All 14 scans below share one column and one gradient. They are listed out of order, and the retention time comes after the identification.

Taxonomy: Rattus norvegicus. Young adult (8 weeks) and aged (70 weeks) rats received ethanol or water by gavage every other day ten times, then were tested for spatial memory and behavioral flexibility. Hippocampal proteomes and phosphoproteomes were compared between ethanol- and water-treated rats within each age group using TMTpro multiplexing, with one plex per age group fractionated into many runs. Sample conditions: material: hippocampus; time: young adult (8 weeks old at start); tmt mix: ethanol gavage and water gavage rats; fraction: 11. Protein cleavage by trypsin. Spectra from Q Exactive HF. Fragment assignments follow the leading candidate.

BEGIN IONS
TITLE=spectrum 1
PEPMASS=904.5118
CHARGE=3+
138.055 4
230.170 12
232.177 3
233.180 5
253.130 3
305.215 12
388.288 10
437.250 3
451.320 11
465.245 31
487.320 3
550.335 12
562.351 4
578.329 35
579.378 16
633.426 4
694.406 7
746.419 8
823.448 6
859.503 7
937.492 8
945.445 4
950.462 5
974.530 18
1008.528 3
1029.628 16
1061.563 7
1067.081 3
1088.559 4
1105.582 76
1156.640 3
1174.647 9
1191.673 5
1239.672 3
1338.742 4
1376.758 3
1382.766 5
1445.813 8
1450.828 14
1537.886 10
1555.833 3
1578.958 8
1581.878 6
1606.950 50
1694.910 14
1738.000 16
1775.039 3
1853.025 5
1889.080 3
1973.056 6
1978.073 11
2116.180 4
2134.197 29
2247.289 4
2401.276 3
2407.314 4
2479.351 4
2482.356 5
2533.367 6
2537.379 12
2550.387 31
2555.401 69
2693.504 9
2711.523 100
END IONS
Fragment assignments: y1 +K[TMTpro] at 451.320, y2 +Q at 579.378, y3 +D at 694.406, y4 +E at 823.448, y5 +N at 937.492, y6 +A at 1008.528, y7 +P at 1105.582, y8 +K[TMTpro] at 1537.886, y10 +SL at 1738.000, y11 +D at 1853.025, y14 +PAL at 2134.197, y15 +I at 2247.289, b1 +[TMTpro]-C[Carbamidomethyl] at 465.245, b2 +I at 578.329, b4 +PA at 746.419, b5 +L at 859.503, b6 +D at 974.530, b7 +S at 1061.563, b8 +L at 1174.647, b9 +K[TMTpro] at 1606.950, b11 +PA at 1775.039, b12 +N at 1889.080, b14^2 +ED at 1067.081, y2-NH3 at 562.351, y7-NH3 at 1088.559, y14-H2O at 2116.180, b8-H2O at 1156.640, a1 at 437.250, a2 at 550.335, a9 at 1578.958, prec at 2711.523, internal-SLK[TMTpro] at 633.426, tag ion at 305.215
Best match: [TMTpro]-C[Carbamidomethyl]IPALDSLK[TMTpro]PANEDQK[TMTpro], 0.99
Retention time: 71.6 min

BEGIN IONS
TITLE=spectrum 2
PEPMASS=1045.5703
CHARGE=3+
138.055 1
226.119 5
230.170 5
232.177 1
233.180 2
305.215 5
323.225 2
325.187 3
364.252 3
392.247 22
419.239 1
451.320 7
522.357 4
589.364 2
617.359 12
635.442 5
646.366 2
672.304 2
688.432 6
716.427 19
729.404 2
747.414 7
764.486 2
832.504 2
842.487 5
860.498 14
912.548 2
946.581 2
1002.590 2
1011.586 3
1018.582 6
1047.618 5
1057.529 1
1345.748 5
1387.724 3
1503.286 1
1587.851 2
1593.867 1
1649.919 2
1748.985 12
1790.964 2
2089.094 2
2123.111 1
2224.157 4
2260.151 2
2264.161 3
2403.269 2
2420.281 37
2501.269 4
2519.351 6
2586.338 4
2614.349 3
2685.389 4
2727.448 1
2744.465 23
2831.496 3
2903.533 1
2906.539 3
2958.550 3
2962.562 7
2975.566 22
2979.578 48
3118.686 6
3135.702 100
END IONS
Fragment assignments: y1 +K[TMTpro] at 451.320, y2 +A at 522.357, y3 +L at 635.442, y4 +E at 764.486, y6 +PW at 1047.618, y9 +PSN at 1345.748, b1 +[TMTpro]-S at 392.247, b3 +PQ at 617.359, b4 +V at 716.427, b6 +PV at 912.548, b10 at 1387.724, a1 at 364.252, a3 at 589.364, a4 at 688.432, tag ion at 305.215
Best match: [TMTpro]-SPQVPVTC[Carbamidomethyl]VDVFRPSNPWELAK[TMTpro], 0.99
Retention time: 87.1 min

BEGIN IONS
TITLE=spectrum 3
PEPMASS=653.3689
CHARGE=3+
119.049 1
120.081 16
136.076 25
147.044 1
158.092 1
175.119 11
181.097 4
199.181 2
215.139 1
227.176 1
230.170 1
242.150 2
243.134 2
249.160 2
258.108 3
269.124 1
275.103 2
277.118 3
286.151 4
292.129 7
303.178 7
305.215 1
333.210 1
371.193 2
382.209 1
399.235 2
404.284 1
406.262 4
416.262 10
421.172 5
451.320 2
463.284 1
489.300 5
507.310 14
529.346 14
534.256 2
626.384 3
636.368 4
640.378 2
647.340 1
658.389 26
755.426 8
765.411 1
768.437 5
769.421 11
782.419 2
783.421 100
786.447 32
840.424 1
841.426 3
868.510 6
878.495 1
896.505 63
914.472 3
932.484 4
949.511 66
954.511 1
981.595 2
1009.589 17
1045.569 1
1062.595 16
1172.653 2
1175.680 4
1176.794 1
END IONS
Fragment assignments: y1 +R at 175.119, y2 +Q at 303.178, y3 +L at 416.262, y4 +L at 529.346, y5 +E at 658.389, y6 +Q at 786.447, y7 +Y at 949.511, y8 +I at 1062.595, y9 +L at 1175.680, b1 +[TMTpro]-T at 406.262, b2 +T at 507.310, b4 +FE at 783.421, b5 +L at 896.505, b6 +I at 1009.589, b7 +Y at 1172.653, y1-NH3 at 158.092, y2-NH3 at 286.151, y3-NH3 at 399.235, y5-H2O at 640.378, y6-H2O at 768.437, y6-NH3 at 769.421, y7-NH3 at 932.484, y8-NH3 at 1045.569, b2-H2O at 489.300, b3-H2O at 636.368, b4-H2O at 765.411, b5-H2O at 878.495, a3 at 626.384, a4 at 755.426, a5 at 868.510, a6 at 981.595, internal-LI-CO at 199.181, internal-EL-CO at 215.139, internal-LI at 227.176, internal-LQ at 242.150, internal-EL at 243.134, internal-QE at 258.108, internal-FE at 277.118, internal-YQ at 292.129, internal-QEL at 371.193, internal-YQE at 421.172, internal-IYQE at 534.256, imm F at 120.081, imm Y at 136.076, tag ion at 305.215
Best match: [TMTpro]-TTFELIYQELLQR, 0.99
Retention time: 100.7 min

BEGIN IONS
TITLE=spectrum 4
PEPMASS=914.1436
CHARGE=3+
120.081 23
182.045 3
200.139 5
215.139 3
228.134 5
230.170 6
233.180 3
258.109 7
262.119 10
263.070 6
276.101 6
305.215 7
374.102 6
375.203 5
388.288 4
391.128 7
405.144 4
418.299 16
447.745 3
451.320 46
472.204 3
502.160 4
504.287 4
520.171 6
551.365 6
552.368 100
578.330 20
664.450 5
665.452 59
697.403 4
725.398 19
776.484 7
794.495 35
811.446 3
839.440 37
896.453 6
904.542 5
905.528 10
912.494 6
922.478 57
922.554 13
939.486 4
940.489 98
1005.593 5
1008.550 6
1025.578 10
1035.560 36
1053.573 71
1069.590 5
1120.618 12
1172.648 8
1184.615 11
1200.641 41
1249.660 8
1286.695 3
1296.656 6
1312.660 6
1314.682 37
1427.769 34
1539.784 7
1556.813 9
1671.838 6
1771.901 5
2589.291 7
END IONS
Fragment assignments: y1 +K[TMTpro] at 451.320, y2 +T at 552.368, y3 +I at 665.452, y4 +E at 794.495, y5 +Q at 922.554, y6 +M[Oxidation] at 1069.590, y7 +D at 1184.615, b1 +[TMTpro]-L at 418.299, b2 +C[Carbamidomethyl] at 578.330, b3 +F at 725.398, b4 +N at 839.440, b5 +T at 940.489, b6 +L at 1053.573, b7 +F at 1200.641, b8 +N at 1314.682, b9 +L at 1427.769, b10 +E at 1556.813, b11 +D at 1671.838, y4-H2O at 776.484, y5-H2O at 904.542, y5-NH3 at 905.528, y6-CH4SO at 1005.593, y7-CH4SO at 1120.618, y8-CH4SO at 1249.660, b5-H2O at 922.478, b6-H2O at 1035.560, b10-NH3 at 1539.784, a3 at 697.403, a4 at 811.446, a5 at 912.494, a6 at 1025.578, a7 at 1172.648, a8 at 1286.695, internal-NL-CO at 200.139, internal-TL at 215.139, internal-NL at 228.134, internal-QE at 258.109, internal-FN at 262.119, internal-DM[Oxidation] at 263.070, internal-M[Oxidation]Q at 276.101, internal-LFN at 375.203, internal-DM[Oxidation]Q at 391.128, internal-M[Oxidation]QE at 405.144, internal-NLED at 472.204, internal-EDM[Oxidation]Q at 520.171, imm F at 120.081, tag ion at 305.215
Best match: [TMTpro]-LC[Carbamidomethyl]FNTLFNLEDM[Oxidation]QEITK[TMTpro], 0.99
Retention time: 97.9 min

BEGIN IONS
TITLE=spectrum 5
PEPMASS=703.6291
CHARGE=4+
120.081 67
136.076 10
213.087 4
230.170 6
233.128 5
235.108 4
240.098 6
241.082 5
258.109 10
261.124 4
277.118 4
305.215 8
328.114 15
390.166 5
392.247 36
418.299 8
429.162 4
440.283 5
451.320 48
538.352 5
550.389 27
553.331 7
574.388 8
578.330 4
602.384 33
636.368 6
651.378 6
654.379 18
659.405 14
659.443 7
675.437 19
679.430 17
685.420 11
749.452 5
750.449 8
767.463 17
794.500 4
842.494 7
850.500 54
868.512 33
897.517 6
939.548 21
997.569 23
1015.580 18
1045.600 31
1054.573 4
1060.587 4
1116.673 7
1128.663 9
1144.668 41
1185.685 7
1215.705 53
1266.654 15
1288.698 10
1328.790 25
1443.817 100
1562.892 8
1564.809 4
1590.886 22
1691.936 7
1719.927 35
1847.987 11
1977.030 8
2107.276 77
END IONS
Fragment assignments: y1 +K[TMTpro] at 451.320, y2 +V at 550.389, y3 +E at 679.430, y4 +Y at 842.494, y5 +P at 939.548, y6 +D at 1054.573, y8 +PD at 1266.654, b2 +[TMTpro]-TF at 553.331, b3 +T at 654.379, b4 +L at 767.463, b5 +T at 868.512, b6 +F at 1015.580, b7 +L at 1128.663, b8 +G at 1185.685, b3-H2O at 636.368, b4-H2O at 749.452, b5-H2O at 850.500, b6-H2O at 997.569, internal-PDD at 328.114, internal-PYE at 390.166, internal-TPDD at 429.162, imm F at 120.081, imm Y at 136.076, tag ion at 305.215
Best match: [TMTpro]-TFTLTFLGSTATPDDPYEVK[TMTpro], 0.99
Retention time: 96.8 min

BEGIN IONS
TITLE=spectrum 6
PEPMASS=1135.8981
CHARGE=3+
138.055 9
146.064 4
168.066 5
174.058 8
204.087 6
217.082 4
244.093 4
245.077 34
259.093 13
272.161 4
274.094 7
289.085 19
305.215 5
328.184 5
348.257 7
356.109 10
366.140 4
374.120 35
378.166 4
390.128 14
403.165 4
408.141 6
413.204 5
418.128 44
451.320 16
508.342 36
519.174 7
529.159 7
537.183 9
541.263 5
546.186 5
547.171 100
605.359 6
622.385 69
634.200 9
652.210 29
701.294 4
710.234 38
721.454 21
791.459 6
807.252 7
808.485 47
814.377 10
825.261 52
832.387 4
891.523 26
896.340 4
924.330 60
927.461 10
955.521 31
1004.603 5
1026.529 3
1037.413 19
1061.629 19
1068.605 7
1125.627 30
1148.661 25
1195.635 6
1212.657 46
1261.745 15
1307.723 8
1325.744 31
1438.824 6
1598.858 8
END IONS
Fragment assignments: y1 +K[TMTpro] at 451.320, y2 +G at 508.342, y3 +N at 622.385, y4 +V at 721.454, y5 +S at 808.485, y6 +M[Oxidation] at 955.521, y7 +I at 1068.605, y8 +G at 1125.627, y9 +S at 1212.657, y10 +L at 1325.744, y11 +I at 1438.824, y12 +C[Carbamidomethyl] at 1598.858, b1 +[Acetyl]-M at 174.058, b2 +D at 289.085, b3 +E at 418.128, b4 +E at 547.171, b5 +Y at 710.234, b6 +D at 825.261, b7 +V at 924.330, b8 +I at 1037.413, y3-NH3 at 605.359, y5-NH3 at 791.459, y6-CH4SO at 891.523, y7-CH4SO at 1004.603, y8-CH4SO at 1061.629, y9-CH4SO at 1148.661, y9-NH3 at 1195.635, y10-CH4SO at 1261.745, y10-H2O at 1307.723, b4-H2O at 529.159, b6-H2O at 807.252, a1 at 146.064, a4 at 519.174, a7 at 896.340, internal-DE-CO at 217.082, internal-DE at 245.077, internal-EE at 259.093, internal-LGT at 272.161, internal-DEE-H2O at 356.109, internal-DEE at 374.120, internal-YDV at 378.166, internal-EYD-H2O at 390.128, internal-EC[Carbamidomethyl]I at 403.165, internal-EYD at 408.141, internal-DEEY at 537.183, tag ion at 305.215
Best match: [Acetyl]-MDEEYDVIVLGTGLTEC[Carbamidomethyl]ILSGIM[Oxidation]SVNGK[TMTpro], 0.99
Retention time: 110.2 min

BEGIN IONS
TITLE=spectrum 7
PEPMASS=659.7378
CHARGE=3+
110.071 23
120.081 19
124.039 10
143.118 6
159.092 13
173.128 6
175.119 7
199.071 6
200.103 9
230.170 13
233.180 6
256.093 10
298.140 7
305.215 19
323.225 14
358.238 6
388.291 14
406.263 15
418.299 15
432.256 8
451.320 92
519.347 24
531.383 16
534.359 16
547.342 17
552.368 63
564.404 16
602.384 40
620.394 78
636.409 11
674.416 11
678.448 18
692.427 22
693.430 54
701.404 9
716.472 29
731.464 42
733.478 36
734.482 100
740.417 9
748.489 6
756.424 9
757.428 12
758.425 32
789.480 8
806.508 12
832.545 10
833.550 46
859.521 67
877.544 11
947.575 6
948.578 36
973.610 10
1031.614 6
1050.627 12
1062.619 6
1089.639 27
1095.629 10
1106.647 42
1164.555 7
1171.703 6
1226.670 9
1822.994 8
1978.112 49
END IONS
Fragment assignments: y1 +K[TMTpro] at 451.320, y2 +L at 564.404, y3 +N at 678.448, y4 +Q at 806.508, y5 +A at 877.544, b1 +[TMTpro]-L at 418.299, b2 +L at 531.383, b4 +EA at 731.464, b5 +Q at 859.521, b8 +LQA at 1171.703, y4-NH3 at 789.480, tag ion at 305.215
Best match: [TMTpro]-LLEAQLQAQNLK[TMTpro], 0.99
Further peaks fit a co-eluting peptide: [TMTpro]-TLTIVDTGIGM[Oxidation]TK[TMTpro], 3+, precursor 658.72. Ions: b2 at 519.347, y2 at 552.368, b3 at 620.394, b4 at 733.478, y4 at 756.424, b5 at 832.545, b6 at 947.575
Retention time: 79.0 min

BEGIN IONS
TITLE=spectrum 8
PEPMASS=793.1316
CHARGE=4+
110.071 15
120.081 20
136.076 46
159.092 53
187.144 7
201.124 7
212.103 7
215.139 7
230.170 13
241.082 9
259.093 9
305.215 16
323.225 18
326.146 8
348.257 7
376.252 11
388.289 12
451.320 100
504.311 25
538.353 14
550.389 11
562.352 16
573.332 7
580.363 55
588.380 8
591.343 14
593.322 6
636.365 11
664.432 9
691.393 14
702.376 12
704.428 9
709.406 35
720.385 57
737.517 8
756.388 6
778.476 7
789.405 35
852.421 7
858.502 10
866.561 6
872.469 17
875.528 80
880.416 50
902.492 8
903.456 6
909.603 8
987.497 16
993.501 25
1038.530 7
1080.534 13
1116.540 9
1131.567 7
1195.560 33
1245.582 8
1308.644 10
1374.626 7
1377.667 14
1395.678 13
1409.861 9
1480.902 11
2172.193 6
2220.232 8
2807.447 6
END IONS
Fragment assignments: y1 +K[TMTpro] at 451.320, y2 +E at 580.363, y3 +E at 709.406, y4 +Y at 872.469, y5 +D at 987.497, y6 +E at 1116.540, y7 +E at 1245.582, y8 +E at 1374.626, b1 +[TMTpro]-A at 376.252, b2 +Q at 504.311, b3 +S at 591.343, b4 +E at 720.385, b5 +C[Carbamidomethyl] at 880.416, b6 +L at 993.501, b7 +S at 1080.534, b8 +D at 1195.560, b9 +L at 1308.644, b10 +S at 1395.678, y2-H2O at 562.352, y3-H2O at 691.393, b3-H2O at 573.332, b4-H2O at 702.376, b10-H2O at 1377.667, a1 at 348.257, a5 at 852.421, internal-TL-CO at 187.144, internal-LS at 201.124, internal-TL at 215.139, internal-EE-H2O at 241.082, internal-EE at 259.093, imm Y at 136.076, imm W at 159.092, tag ion at 305.215
Best match: [TMTpro]-AQSEC[Carbamidomethyl]LSDLSWTLEEEDYEEK[TMTpro], 0.99
Retention time: 88.7 min

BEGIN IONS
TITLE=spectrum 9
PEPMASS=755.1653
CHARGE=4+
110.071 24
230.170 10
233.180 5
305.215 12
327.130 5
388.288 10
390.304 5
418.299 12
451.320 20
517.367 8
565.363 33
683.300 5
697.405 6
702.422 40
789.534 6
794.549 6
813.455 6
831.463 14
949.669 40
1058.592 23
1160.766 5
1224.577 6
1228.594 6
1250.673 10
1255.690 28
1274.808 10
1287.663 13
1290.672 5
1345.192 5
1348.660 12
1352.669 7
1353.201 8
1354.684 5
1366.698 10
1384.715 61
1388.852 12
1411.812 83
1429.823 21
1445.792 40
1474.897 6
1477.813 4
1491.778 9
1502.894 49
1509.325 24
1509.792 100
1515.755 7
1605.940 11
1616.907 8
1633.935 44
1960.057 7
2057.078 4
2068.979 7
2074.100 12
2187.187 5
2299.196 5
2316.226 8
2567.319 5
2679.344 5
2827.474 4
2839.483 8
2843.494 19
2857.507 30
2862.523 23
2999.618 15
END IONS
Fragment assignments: y1 +K[TMTpro] at 451.320, y2 +N at 565.363, y3 +H at 702.422, y4 +E at 831.463, y7 +GGL at 1058.592, y10 +GGD at 1287.663, y11 +P at 1384.715, y12 +M at 1515.755, y17 at 2068.979, b1 +[TMTpro]-I at 418.299, b2 +V at 517.367, b3 +K[TMTpro] at 949.669, b5 +PN at 1160.766, b6 +N at 1274.808, b7 +N at 1388.852, b8 +N at 1502.894, b9 +M at 1633.935, b13 at 1960.057, b15 +GG at 2074.100, b16 +L at 2187.187, b17 +E at 2316.226, b19 +HN at 2567.319, y4-H2O at 813.455, y11-H2O at 1366.698, b9-NH3 at 1616.907, b15-NH3 at 2057.078, b17-NH3 at 2299.196, a1 at 390.304, a8 at 1474.897, a9 at 1605.940, prec^2 at 1509.325, internal-PGGD at 327.130, imm H at 110.071, tag ion at 305.215
Best match: [TMTpro]-IVK[TMTpro]PNNNNMPGGDGGLEHNK[TMTpro], 0.99
Retention time: 49.3 min

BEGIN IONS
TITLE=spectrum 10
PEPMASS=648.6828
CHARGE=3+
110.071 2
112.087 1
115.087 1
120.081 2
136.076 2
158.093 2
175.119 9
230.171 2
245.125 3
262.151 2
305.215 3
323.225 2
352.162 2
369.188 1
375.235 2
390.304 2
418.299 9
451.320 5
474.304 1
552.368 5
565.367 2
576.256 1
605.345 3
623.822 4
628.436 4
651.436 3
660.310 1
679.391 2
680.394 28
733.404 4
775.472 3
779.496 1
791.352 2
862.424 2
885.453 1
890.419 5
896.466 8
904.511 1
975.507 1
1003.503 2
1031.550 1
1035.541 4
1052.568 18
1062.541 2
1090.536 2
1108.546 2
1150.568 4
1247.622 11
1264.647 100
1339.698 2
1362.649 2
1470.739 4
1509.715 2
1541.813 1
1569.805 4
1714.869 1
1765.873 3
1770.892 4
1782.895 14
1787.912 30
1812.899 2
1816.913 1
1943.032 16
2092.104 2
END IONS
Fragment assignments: y1 +R at 175.119, y2 +S at 262.151, y3 +I at 375.235, y4 +V at 474.304, y5 +M at 605.345, y6 +Q at 733.404, y7 +Y at 896.466, y8 +R at 1052.568, y10 +PD at 1264.647, b1 +[TMTpro]-I at 418.299, b2 +F at 565.367, b3 +D at 680.394, b8 at 1339.698, b9 +M at 1470.739, b10 +V at 1569.805, y1-NH3 at 158.093, y2-NH3 at 245.125, y8-NH3 at 1035.541, y9-NH3 at 1150.568, y10-NH3 at 1247.622, y10-H2O^2 at 623.822, y11-NH3 at 1362.649, y12-NH3 at 1509.715, b6-NH3 at 1031.550, a1 at 390.304, a10 at 1541.813, internal-PDR at 369.188, internal-PDRYQ at 660.310, internal-PDRYQM at 791.352, imm R-NH3 at 112.087, imm F at 120.081, imm Y at 136.076, tag ion at 305.215
Best match: [TMTpro]-IFDPDRYQMVISR, 0.99
Retention time: 75.2 min

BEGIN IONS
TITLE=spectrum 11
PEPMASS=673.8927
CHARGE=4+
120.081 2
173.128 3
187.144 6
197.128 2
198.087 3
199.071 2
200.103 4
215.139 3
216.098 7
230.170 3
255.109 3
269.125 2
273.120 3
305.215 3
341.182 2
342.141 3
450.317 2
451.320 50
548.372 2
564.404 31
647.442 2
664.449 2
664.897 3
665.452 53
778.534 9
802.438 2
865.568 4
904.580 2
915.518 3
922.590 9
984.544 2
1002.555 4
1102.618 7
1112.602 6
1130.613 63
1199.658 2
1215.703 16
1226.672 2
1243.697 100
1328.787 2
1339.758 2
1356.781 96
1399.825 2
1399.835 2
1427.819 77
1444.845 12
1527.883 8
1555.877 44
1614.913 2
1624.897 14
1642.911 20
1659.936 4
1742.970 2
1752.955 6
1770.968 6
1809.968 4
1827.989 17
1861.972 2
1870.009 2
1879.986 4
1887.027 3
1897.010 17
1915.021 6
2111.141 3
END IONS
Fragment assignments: y1 +K[TMTpro] at 451.320, y2 +L at 564.404, y3 +T at 665.452, y4 +I at 778.534, y5 +S at 865.568, y6 +G at 922.590, b4 at 802.438, b5 +I at 915.518, b6 +S at 1002.555, b7 +Q at 1130.613, b8 +I at 1243.697, b9 +L at 1356.781, b10 +A at 1427.819, b11 +Q at 1555.877, b12 +S at 1642.911, b13 +Q at 1770.968, b14 +G at 1827.989, b15 +S at 1915.021, y3-H2O at 647.442, y6-H2O at 904.580, b6-H2O at 984.544, b7-H2O at 1112.602, b8-NH3 at 1226.672, b9-NH3 at 1339.758, b12-H2O at 1624.897, b13-H2O at 1752.955, b14-H2O at 1809.968, b15-H2O at 1897.010, b17-H2O at 2111.141, a7 at 1102.618, a8 at 1215.703, a9 at 1328.787, a10 at 1399.825, a11 at 1527.883, a12 at 1614.913, a13 at 1742.970, a15 at 1887.027, internal-IT-CO at 187.144, internal-IT-H2O at 197.128, internal-SQ-H2O at 198.087, internal-AQ at 200.103, internal-IT at 215.139, internal-SQ at 216.098, internal-SQG-H2O at 255.109, internal-SQG at 273.120, tag ion at 305.215
Best match: [TMTpro]-RPDEISQILAQSQGSITLK[TMTpro], 0.99
Retention time: 83.8 min

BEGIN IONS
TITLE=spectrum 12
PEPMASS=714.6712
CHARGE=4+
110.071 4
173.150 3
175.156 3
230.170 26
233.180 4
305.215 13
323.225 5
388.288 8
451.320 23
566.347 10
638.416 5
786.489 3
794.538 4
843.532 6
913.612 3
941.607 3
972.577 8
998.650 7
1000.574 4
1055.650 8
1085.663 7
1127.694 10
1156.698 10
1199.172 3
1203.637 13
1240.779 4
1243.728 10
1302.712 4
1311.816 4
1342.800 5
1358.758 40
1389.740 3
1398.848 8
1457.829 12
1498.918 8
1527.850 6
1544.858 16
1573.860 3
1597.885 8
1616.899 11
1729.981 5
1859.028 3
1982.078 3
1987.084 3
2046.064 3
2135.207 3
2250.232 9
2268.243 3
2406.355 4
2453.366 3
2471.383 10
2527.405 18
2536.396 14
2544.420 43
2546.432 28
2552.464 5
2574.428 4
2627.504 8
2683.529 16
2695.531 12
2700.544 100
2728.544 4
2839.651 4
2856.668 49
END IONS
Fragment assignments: y1 +K[TMTpro] at 451.320, y2 +D at 566.347, y3 +K[TMTpro] at 998.650, y4 +E at 1127.694, y5 +I at 1240.779, y6 +A at 1311.816, y7 +S at 1398.848, b2 +[TMTpro]-GK[TMTpro] at 794.538, b3 +F at 941.607, b4 +N at 1055.650, b5 +T at 1156.698, b6 +S at 1243.728, b7 +D at 1358.758, b8 +V at 1457.829, b9 +S at 1544.858, b10-H2O at 1597.885, a3 at 913.612, tag ion at 305.215
Best match: [TMTpro]-GK[TMTpro]FNTSDVSAIEK[TMTpro]DK[TMTpro], 0.99
Retention time: 57.7 min

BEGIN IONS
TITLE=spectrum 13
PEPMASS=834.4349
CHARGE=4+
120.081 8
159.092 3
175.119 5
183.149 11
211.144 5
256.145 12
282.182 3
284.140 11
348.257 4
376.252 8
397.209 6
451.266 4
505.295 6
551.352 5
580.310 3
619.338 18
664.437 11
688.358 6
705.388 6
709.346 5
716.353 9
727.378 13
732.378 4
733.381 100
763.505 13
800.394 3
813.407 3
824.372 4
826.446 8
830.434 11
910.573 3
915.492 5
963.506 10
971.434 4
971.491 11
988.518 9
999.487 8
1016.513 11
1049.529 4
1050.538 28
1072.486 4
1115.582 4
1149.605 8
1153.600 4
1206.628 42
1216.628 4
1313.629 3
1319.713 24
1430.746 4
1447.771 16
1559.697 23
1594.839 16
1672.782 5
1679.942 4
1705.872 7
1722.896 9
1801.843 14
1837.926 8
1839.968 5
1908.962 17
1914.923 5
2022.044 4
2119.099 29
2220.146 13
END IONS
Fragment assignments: y1 +R at 175.119, y3 +YI at 451.266, y4 +E at 580.310, y5 +F at 727.378, y6 +V at 826.446, y7 +H at 963.506, y8 +S at 1050.538, y9 +V at 1149.605, y10 +G at 1206.628, y11 +L at 1319.713, y12 +Q at 1447.771, y13 +F at 1594.839, y14 +Q at 1722.896, y15 +D at 1837.926, y16 +A at 1908.962, y17 +I at 2022.044, y18 +P at 2119.099, y19 +T at 2220.146, b1 +[TMTpro]-A at 376.252, b2 +E at 505.295, b3 +N at 619.338, b4 +N at 733.381, b5 +P at 830.434, b6 +W at 1016.513, b7 +V at 1115.582, b8 +T at 1216.628, y12-NH3 at 1430.746, y14-NH3 at 1705.872, b4-NH3 at 716.353, b5-NH3 at 813.407, b6-NH3 at 999.487, a1 at 348.257, a4 at 705.388, a6 at 988.518, internal-PI-CO at 183.149, internal-PI at 211.144, internal-PW-CO at 256.145, internal-PIA at 282.182, internal-PW at 284.140, internal-PIAD at 397.209, imm F at 120.081, imm W at 159.092
Best match: [TMTpro]-AENNPWVTPIADQFQLGVSHVFEYIR, 0.99
Retention time: 102.2 min

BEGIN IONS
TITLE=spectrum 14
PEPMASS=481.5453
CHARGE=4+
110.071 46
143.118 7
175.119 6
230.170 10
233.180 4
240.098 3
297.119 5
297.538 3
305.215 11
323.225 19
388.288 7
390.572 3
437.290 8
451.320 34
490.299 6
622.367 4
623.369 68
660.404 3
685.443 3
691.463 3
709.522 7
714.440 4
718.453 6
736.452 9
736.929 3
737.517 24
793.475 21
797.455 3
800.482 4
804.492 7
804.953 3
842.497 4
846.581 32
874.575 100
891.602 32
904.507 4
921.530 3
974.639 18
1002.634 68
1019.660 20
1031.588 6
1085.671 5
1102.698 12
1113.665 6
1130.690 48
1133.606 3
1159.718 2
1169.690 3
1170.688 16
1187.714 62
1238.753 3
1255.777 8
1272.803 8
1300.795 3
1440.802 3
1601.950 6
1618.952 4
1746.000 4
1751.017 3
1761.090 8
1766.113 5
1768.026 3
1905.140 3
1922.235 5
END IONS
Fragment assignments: y1 +K[TMTpro] at 451.320, y3 +GD at 623.369, y4 +L at 736.452, y5 +G at 793.475, y6 +Q at 921.530, b1 +[TMTpro]-K[TMTpro] at 737.517, b2 +H at 874.575, b3 +Q at 1002.634, b4 +Q at 1130.690, b5 +G at 1187.714, b6 +L at 1300.795, b8^2 +GD at 736.929, y6-NH3 at 904.507, y7-H2O at 1031.588, b4-NH3 at 1113.665, b5-NH3 at 1170.688, a1 at 709.522, a2 at 846.581, a3 at 974.639, a4 at 1102.698, a5 at 1159.718, a6 at 1272.803, imm H at 110.071, tag ion at 305.215
Best match: [TMTpro]-K[TMTpro]HQQGLGDK[TMTpro], 0.99
Retention time: 29.3 min